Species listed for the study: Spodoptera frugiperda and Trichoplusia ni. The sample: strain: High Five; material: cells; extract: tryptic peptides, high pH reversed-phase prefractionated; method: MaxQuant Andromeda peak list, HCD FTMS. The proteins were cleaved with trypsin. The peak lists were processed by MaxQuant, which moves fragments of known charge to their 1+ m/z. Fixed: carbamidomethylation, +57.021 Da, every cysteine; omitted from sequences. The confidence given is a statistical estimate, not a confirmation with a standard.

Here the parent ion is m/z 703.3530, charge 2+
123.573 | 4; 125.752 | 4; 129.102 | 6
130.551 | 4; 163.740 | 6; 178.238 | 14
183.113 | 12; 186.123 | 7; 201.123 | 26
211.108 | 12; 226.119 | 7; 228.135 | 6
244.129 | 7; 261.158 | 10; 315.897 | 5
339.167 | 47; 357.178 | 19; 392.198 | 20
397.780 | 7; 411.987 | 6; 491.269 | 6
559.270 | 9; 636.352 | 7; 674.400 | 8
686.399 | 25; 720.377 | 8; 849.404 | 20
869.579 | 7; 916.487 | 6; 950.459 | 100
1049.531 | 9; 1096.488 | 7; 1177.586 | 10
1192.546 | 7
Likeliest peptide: EVQVTETQVMNK (high)
Elemental formula: C58H100N16O22S; Calculated mass: 1404.6919 Da; Intensity explained: 67%; Backbone bonds with an ion: 8 of 11
Ion assignments: 129.102 [y1-H2O+], 201.123 [a2+], 211.108 [b2-H2O+], 228.135 [internal-VQ], 244.129 [y2-NH3+], 261.158 [y2+], 339.167 [b3-H2O+], 357.178 [b3+], 392.198 [y3+], 491.269 [y4+], 720.377 [y6+], 849.404 [y7+], 950.459 [y8+], 1049.531 [y9+], 1177.586 [y10+]